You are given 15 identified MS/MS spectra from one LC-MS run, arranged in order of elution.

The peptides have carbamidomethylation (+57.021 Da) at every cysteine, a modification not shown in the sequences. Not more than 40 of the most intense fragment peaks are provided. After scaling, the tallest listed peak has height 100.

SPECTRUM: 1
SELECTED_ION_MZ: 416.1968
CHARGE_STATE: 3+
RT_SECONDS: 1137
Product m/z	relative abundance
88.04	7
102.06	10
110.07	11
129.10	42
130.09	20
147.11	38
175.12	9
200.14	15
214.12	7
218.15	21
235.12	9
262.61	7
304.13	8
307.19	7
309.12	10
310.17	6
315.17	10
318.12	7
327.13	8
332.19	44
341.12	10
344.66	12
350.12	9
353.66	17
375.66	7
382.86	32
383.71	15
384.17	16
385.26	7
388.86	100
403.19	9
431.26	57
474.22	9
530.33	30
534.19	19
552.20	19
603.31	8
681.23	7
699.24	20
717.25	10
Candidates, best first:
1) EDHTSM[+15.9949]VVNAK (confident)
Calculated monoisotopic mass: 1245.5660 Da; Error: +2.1 ppm; Backbone bonds with an ion: 5 of 10; Protein match: Cle-1 (WBGene00096046, A0A2A6CIR4)
Assigned peaks: 147.11 -> y1 | 218.15 -> y2 | 332.19 -> y3 | 431.26 -> y4 | 530.33 -> y5 | 717.25 -> b6 | 129.10 -> y1-H2O | 130.09 -> y1-NH3 | 200.14 -> y2-H2O | 315.17 -> y3-NH3 | 552.20 -> b5-H2O | 699.24 -> b6-H2O | 350.12 -> b6-H2O++ | 102.06 -> a1 | 214.12 -> VN internal | 88.04 -> immonium D | 110.07 -> immonium H

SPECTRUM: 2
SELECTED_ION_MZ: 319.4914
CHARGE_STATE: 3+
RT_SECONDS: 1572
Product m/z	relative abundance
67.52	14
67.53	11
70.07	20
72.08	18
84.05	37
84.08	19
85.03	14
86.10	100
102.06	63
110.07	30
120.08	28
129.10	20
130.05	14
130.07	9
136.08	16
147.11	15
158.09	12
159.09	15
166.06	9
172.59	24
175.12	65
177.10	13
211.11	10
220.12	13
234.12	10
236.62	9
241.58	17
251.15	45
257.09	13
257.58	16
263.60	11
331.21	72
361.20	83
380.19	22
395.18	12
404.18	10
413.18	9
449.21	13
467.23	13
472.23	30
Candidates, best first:
1) LHESEWR (fairly confident)
Calculated monoisotopic mass: 955.4512 Da; Error: +1.2 ppm; Backbone bonds with an ion: 5 of 6
Assigned peaks: 175.12 -> y1 | 361.20 -> y2 | 251.15 -> b2 | 380.19 -> b3 | 467.23 -> b4 | 158.09 -> y1-NH3 | 172.59 -> y2-NH3++ | 472.23 -> y3-H2O | 236.62 -> y3-H2O++ | 413.18 -> y6-H2O++ | 449.21 -> b4-H2O | 84.05 -> immonium E-H2O | 86.10 -> immonium L/I | 102.06 -> immonium E | 110.07 -> immonium H | 159.09 -> immonium W

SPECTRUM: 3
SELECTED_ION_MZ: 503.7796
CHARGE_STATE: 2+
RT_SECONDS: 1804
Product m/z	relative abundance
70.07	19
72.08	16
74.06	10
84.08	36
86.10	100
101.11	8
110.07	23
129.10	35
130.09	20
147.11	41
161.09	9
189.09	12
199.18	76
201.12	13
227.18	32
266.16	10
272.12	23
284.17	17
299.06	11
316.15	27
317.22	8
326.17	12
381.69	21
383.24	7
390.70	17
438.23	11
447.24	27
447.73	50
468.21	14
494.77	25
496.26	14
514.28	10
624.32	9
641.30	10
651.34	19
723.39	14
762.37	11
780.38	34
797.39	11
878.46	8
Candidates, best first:
1) LLEHMVHK (confident)
Calculated monoisotopic mass: 1005.5430 Da; Error: +1.7 ppm; Backbone bonds with an ion: 7 of 7; Protein match: Ucr-1 (WBGene00111182, A0A2A6CQV5)
Assigned peaks: 147.11 -> y1 | 284.17 -> y2 | 383.24 -> y3 | 514.28 -> y4 | 651.34 -> y5 | 326.17 -> y5++ | 780.38 -> y6 | 390.70 -> y6++ | 447.24 -> y7++ | 227.18 -> b2 | 624.32 -> b5 | 723.39 -> b6 | 129.10 -> y1-H2O | 130.09 -> y1-NH3 | 266.16 -> y2-H2O | 762.37 -> y6-H2O | 381.69 -> y6-H2O++ | 438.23 -> y7-H2O++ | 199.18 -> a2 | 494.77 -> precursor-H2O++ | 72.08 -> immonium V | 84.08 -> immonium K-NH3 | 86.10 -> immonium L/I | 101.11 -> immonium K | 110.07 -> immonium H

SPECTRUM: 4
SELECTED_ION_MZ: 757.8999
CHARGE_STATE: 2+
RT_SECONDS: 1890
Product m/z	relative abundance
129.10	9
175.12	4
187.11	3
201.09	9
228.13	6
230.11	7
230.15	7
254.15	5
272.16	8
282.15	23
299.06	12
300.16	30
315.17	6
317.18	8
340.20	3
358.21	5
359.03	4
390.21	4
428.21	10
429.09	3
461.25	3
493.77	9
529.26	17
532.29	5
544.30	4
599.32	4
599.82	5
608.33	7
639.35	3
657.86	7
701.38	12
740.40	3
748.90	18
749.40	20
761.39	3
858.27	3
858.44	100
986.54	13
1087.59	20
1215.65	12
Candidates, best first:
1) [+42.0106]-ASVQTKPTQAASQR (confident)
Calculated monoisotopic mass: 1513.7849 Da; Error: +0.2 ppm; Backbone bonds with an ion: 11 of 13; Protein match: Receptor expression-enhancing protein (WBGene00102282, A0A2A6C5B5)
Assigned peaks: 175.12 -> y1 | 390.21 -> y3 | 461.25 -> y4 | 532.29 -> y5 | 761.39 -> y7 | 858.44 -> y8 | 986.54 -> y9 | 493.77 -> y9++ | 1087.59 -> y10 | 544.30 -> y10++ | 1215.65 -> y11 | 608.33 -> y11++ | 657.86 -> y12++ | 701.38 -> y13++ | 201.09 -> b2 | 300.16 -> b3 | 428.21 -> b4 | 529.26 -> b5 | 599.32 -> y11-H2O++ | 599.82 -> y11-NH3++ | 282.15 -> b3-H2O | 639.35 -> b6-H2O | 272.16 -> a3 | 748.90 -> precursor-H2O++ | 187.11 -> SV internal | 228.13 -> VQ internal | 230.11 -> QT internal | 230.15 -> TK internal | 315.17 -> SVQ internal | 340.20 -> QTK-H2O internal | 358.21 -> QTK internal | 749.40 -> precursor-H2O++ isotope

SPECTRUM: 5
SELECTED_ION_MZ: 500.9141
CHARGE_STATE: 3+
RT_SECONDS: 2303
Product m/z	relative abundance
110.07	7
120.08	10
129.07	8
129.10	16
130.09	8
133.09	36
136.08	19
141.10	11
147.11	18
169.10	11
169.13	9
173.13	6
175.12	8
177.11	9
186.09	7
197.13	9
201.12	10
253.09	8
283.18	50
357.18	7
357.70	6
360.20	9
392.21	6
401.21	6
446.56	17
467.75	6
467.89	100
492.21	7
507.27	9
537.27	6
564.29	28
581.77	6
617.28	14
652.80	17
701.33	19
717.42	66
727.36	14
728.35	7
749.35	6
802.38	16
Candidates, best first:
1) VPAANM[+15.9949]VGAHGEGFK (confident)
Calculated monoisotopic mass: 1499.7191 Da; Error: +0.9 ppm; Backbone bonds with an ion: 7 of 14; Protein match: Medium-chain specific acyl-CoA dehydrogenase, mitochondrial (WBGene00096476, A0A8R1Y8U3)
Assigned peaks: 147.11 -> y1 | 537.27 -> y5 | 802.38 -> y8 | 581.77 -> y11++ | 617.28 -> y12++ | 652.80 -> y13++ | 701.33 -> y14++ | 467.89 -> y14+++ | 197.13 -> b2 | 129.10 -> y1-H2O | 130.09 -> y1-NH3 | 727.36 -> y7-H2O | 169.13 -> a2 | 110.07 -> immonium H | 120.08 -> immonium F

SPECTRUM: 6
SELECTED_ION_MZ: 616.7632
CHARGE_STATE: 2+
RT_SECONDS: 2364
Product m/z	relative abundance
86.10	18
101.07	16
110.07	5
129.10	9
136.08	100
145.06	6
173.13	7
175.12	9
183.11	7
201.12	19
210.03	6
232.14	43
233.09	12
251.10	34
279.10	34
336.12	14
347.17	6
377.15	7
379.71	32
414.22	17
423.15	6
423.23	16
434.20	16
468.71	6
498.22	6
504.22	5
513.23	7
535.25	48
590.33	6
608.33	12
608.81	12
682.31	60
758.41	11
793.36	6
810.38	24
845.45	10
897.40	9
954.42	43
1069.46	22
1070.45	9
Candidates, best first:
1) YDGSQFTSDGR (confident)
Calculated monoisotopic mass: 1231.5105 Da; Error: +1.1 ppm; Backbone bonds with an ion: 10 of 10; Protein match: C-type lectin (WBGene00104126, A0A2A6CIB2)
Assigned peaks: 175.12 -> y1 | 232.14 -> y2 | 347.17 -> y3 | 434.20 -> y4 | 535.25 -> y5 | 682.31 -> y6 | 810.38 -> y7 | 897.40 -> y8 | 954.42 -> y9 | 1069.46 -> y10 | 279.10 -> b2 | 336.12 -> b3 | 423.15 -> b4 | 793.36 -> y7-NH3 | 468.71 -> y9-H2O++ | 251.10 -> a2 | 145.06 -> GS internal | 101.07 -> immonium Q | 136.08 -> immonium Y

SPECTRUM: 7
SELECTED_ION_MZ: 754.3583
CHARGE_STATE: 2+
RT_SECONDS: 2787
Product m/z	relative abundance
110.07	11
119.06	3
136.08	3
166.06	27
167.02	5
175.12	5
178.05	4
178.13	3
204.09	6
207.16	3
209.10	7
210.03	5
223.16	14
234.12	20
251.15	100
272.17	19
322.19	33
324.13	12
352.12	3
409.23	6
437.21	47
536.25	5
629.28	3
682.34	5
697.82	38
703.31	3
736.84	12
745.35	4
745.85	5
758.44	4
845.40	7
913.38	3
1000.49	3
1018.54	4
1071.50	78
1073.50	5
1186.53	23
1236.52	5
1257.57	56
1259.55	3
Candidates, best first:
1) LHADPEYSWHPR (confident)
Calculated monoisotopic mass: 1506.7004 Da; Error: +1.1 ppm; Backbone bonds with an ion: 9 of 11; Protein match: Lam-2 (WBGene00276112, A0A2A6CR85)
Assigned peaks: 175.12 -> y1 | 272.17 -> y2 | 409.23 -> y3 | 682.34 -> y5 | 845.40 -> y6 | 1071.50 -> y8 | 536.25 -> y8++ | 1186.53 -> y9 | 1257.57 -> y10 | 629.28 -> y10++ | 697.82 -> y11++ | 251.15 -> b2 | 322.19 -> b3 | 437.21 -> b4 | 223.16 -> a2 | 745.35 -> precursor-H2O++ | 745.85 -> precursor-NH3++ | 209.10 -> HA internal | 324.13 -> HAD internal | 110.07 -> immonium H | 136.08 -> immonium Y

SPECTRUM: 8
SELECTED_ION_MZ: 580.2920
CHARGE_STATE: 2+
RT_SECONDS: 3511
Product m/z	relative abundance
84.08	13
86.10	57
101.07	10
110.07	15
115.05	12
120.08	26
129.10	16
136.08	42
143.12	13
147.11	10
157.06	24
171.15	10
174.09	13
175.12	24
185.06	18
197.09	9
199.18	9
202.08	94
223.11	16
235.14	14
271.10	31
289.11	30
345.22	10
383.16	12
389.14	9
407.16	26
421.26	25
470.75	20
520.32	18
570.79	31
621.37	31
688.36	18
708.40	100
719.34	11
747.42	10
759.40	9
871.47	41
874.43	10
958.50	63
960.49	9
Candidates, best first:
1) SNSYSTVFVR (confident)
Calculated monoisotopic mass: 1158.5669 Da; Error: +2.2 ppm; Backbone bonds with an ion: 7 of 9; Protein match: Lys-7 (WBGene00100627, A0A2A6BMW7)
Assigned peaks: 175.12 -> y1 | 421.26 -> y3 | 520.32 -> y4 | 621.37 -> y5 | 708.40 -> y6 | 871.47 -> y7 | 958.50 -> y8 | 202.08 -> b2 | 289.11 -> b3 | 470.75 -> y8-H2O++ | 185.06 -> b2-NH3 | 271.10 -> b3-H2O | 174.09 -> a2 | 120.08 -> immonium F | 136.08 -> immonium Y

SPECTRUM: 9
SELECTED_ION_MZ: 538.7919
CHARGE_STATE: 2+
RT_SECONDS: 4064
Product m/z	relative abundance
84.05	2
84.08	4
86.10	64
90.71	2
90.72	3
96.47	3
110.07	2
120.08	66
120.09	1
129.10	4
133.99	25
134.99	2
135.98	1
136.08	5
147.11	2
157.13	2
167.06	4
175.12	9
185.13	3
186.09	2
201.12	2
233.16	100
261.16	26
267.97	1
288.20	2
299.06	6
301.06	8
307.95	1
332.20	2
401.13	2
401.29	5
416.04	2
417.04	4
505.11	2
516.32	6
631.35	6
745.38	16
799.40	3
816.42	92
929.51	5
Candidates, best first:
1) FIANDDLIR (confident)
Calculated monoisotopic mass: 1075.5662 Da; Error: +2.8 ppm; Backbone bonds with an ion: 8 of 8; Protein match: Acetyl-CoA deacylase (WBGene00114723, A0A2A6B447)
Assigned peaks: 175.12 -> y1 | 288.20 -> y2 | 401.29 -> y3 | 516.32 -> y4 | 631.35 -> y5 | 745.38 -> y6 | 816.42 -> y7 | 929.51 -> y8 | 261.16 -> b2 | 332.20 -> b3 | 799.40 -> y7-NH3 | 233.16 -> a2 | 157.13 -> IA-CO internal | 185.13 -> IA internal | 186.09 -> AN internal | 86.10 -> immonium L/I | 120.08 -> immonium F

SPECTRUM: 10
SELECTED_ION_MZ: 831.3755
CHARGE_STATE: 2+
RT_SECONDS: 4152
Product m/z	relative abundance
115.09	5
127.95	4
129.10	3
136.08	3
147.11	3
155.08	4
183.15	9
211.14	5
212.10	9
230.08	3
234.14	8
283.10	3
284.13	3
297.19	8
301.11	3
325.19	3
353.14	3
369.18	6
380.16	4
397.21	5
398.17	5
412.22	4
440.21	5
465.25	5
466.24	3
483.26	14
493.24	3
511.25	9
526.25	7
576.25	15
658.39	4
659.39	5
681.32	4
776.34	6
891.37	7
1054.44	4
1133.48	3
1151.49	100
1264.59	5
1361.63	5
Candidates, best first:
1) ADGGPLPYDSYYESK (confident)
Calculated monoisotopic mass: 1660.7257 Da; Error: +6.5 ppm; Backbone bonds with an ion: 9 of 14; Protein match: Basement membrane-specific heparan sulfate proteoglycan core protein (WBGene00099475, A0A8R1YA67)
Assigned peaks: 147.11 -> y1 | 234.14 -> y2 | 526.25 -> y4 | 776.34 -> y6 | 891.37 -> y7 | 1054.44 -> y8 | 1151.49 -> y9 | 576.25 -> y9++ | 1264.59 -> y10 | 1361.63 -> y11 | 681.32 -> y11++ | 301.11 -> b4 | 398.17 -> b5 | 511.25 -> b6 | 129.10 -> y1-H2O | 1133.48 -> y9-H2O | 283.10 -> b4-H2O | 380.16 -> b5-H2O | 493.24 -> b6-H2O | 483.26 -> a6 | 155.08 -> GP internal | 183.15 -> PL-CO internal | 211.14 -> PL internal | 212.10 -> GGP internal | 230.08 -> DGG internal | 325.19 -> GGPL internal | 136.08 -> immonium Y

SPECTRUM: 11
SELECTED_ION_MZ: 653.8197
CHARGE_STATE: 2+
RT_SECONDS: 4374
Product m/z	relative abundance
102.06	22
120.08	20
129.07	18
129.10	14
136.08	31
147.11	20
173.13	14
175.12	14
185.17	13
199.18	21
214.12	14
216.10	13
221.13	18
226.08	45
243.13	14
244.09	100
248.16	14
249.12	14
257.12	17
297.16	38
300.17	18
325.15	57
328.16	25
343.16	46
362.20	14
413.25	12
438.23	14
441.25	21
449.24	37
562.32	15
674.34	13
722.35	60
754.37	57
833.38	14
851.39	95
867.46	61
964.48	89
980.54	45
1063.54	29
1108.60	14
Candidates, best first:
1) ENVLECLSNTK (confident)
Calculated monoisotopic mass: 1305.6235 Da; Error: +1.1 ppm; Backbone bonds with an ion: 9 of 10; Protein match: Golgi apparatus protein 1 (WBGene00092438, A0A8R1U4X7)
Assigned peaks: 147.11 -> y1 | 248.16 -> y2 | 362.20 -> y3 | 449.24 -> y4 | 562.32 -> y5 | 722.35 -> y6 | 851.39 -> y7 | 964.48 -> y8 | 1063.54 -> y9 | 244.09 -> b2 | 343.16 -> b3 | 129.10 -> y1-H2O | 833.38 -> y7-H2O | 226.08 -> b2-H2O | 325.15 -> b3-H2O | 438.23 -> b4-H2O | 102.06 -> a1 | 216.10 -> a2 | 214.12 -> NV internal | 243.13 -> LE internal

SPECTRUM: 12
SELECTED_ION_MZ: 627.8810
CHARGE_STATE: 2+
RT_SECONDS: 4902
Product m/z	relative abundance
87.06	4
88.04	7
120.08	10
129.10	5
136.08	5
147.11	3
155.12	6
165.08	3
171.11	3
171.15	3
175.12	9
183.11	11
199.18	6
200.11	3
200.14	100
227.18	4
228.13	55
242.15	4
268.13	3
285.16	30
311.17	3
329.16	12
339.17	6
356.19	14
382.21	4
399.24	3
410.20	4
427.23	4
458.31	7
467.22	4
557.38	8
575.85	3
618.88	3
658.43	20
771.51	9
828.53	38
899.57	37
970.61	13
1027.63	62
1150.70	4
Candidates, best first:
1) NLGAAGLTVALVR (confident)
Calculated monoisotopic mass: 1253.7456 Da; Error: +1.5 ppm; Backbone bonds with an ion: 9 of 12; Protein match: Phosphoserine aminotransferase (WBGene00090652, A0A454XWM2)
Assigned peaks: 175.12 -> y1 | 458.31 -> y4 | 557.38 -> y5 | 658.43 -> y6 | 771.51 -> y7 | 828.53 -> y8 | 899.57 -> y9 | 970.61 -> y10 | 1027.63 -> y11 | 228.13 -> b2 | 285.16 -> b3 | 356.19 -> b4 | 427.23 -> b5 | 268.13 -> b3-NH3 | 339.17 -> b4-NH3 | 410.20 -> b5-NH3 | 467.22 -> b6-NH3 | 87.06 -> a1 | 200.14 -> a2 | 399.24 -> a5 | 618.88 -> precursor-H2O++ | 171.11 -> LG internal | 200.11 -> GAA internal | 242.15 -> LGA internal

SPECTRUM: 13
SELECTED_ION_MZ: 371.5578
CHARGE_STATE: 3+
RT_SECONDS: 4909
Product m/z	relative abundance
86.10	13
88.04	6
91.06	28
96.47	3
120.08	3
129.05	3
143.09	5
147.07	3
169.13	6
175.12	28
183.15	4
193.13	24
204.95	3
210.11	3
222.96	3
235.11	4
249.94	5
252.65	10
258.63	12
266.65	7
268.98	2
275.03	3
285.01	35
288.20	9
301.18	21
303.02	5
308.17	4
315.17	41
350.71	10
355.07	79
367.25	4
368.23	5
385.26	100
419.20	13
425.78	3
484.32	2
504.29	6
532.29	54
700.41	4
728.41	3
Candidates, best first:
1) DFRLPVPLR (confident)
Calculated monoisotopic mass: 1111.6502 Da; Error: +1.2 ppm; Backbone bonds with an ion: 7 of 8
Assigned peaks: 175.12 -> y1 | 288.20 -> y2 | 385.26 -> y3 | 193.13 -> y3++ | 484.32 -> y4 | 425.78 -> y7++ | 419.20 -> b3 | 210.11 -> b3++ | 532.29 -> b4 | 266.65 -> b4++ | 315.17 -> b5++ | 728.41 -> b6 | 367.25 -> y3-H2O | 368.23 -> y3-NH3 | 88.04 -> a1 | 235.11 -> a2 | 504.29 -> a4 | 700.41 -> a6 | 86.10 -> immonium L/I | 120.08 -> immonium F

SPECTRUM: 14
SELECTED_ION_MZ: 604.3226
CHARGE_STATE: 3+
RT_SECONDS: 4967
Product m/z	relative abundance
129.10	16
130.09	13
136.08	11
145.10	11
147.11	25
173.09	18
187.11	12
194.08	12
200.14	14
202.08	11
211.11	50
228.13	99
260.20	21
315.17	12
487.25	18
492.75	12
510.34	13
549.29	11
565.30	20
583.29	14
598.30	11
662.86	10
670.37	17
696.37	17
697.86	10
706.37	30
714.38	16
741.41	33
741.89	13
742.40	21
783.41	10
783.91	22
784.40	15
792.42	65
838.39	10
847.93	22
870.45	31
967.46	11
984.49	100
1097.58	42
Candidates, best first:
1) VQTASNLLNEACHILK (confident)
Calculated monoisotopic mass: 1809.9407 Da; Error: +2.9 ppm; Backbone bonds with an ion: 12 of 15; Protein match: Vinculin (WBGene00276993, A0A2A6BYP4)
Assigned peaks: 147.11 -> y1 | 260.20 -> y2 | 510.34 -> y4 | 670.37 -> y5 | 741.41 -> y6 | 870.45 -> y7 | 984.49 -> y8 | 492.75 -> y8++ | 1097.58 -> y9 | 549.29 -> y9++ | 662.86 -> y11++ | 706.37 -> y12++ | 741.89 -> y13++ | 792.42 -> y14++ | 228.13 -> b2 | 487.25 -> b5 | 714.38 -> b7 | 129.10 -> y1-H2O | 130.09 -> y1-NH3 | 967.46 -> y8-NH3 | 697.86 -> y12-NH3++ | 783.41 -> y14-H2O++ | 783.91 -> y14-NH3++ | 847.93 -> y15-NH3++ | 211.11 -> b2-NH3 | 583.29 -> b6-H2O | 696.37 -> b7-H2O | 200.14 -> a2 | 145.10 -> TA-CO internal | 173.09 -> TA internal | 202.08 -> SN internal | 315.17 -> SNL internal

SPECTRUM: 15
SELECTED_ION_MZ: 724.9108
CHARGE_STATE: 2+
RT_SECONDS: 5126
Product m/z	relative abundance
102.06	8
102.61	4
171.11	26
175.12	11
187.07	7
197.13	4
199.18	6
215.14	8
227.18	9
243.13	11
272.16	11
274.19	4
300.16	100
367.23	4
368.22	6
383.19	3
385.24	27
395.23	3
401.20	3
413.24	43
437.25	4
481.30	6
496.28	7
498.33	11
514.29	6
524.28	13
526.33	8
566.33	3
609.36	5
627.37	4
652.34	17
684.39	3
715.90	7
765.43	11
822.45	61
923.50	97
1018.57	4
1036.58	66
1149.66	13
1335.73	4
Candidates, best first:
1) LGEILTGLQSYVR (confident)
Calculated monoisotopic mass: 1447.8035 Da; Error: +2.5 ppm; Backbone bonds with an ion: 12 of 12; Protein match: Unc-54 (WBGene00117763, A0A2A6B7G8)
Assigned peaks: 175.12 -> y1 | 274.19 -> y2 | 437.25 -> y3 | 524.28 -> y4 | 652.34 -> y5 | 765.43 -> y6 | 822.45 -> y7 | 923.50 -> y8 | 1036.58 -> y9 | 1149.66 -> y10 | 1335.73 -> y12 | 171.11 -> b2 | 300.16 -> b3 | 413.24 -> b4 | 526.33 -> b5 | 627.37 -> b6 | 684.39 -> b7 | 1018.57 -> y9-H2O | 566.33 -> y10-H2O++ | 395.23 -> b4-H2O | 609.36 -> b6-H2O | 272.16 -> a3 | 385.24 -> a4 | 498.33 -> a5 | 715.90 -> precursor-H2O++ | 187.07 -> GE internal | 197.13 -> LT-H2O internal | 199.18 -> IL-CO internal | 215.14 -> LT internal | 227.18 -> IL internal | 243.13 -> EI internal | 102.06 -> immonium E

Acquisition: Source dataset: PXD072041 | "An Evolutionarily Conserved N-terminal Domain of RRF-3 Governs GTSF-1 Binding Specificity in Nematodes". The study covers Caenorhabditis briggsae and Pristionchus pacificus. The proteins underwent trypsin digestion. These are HCD spectra acquired on Q Exactive Plus.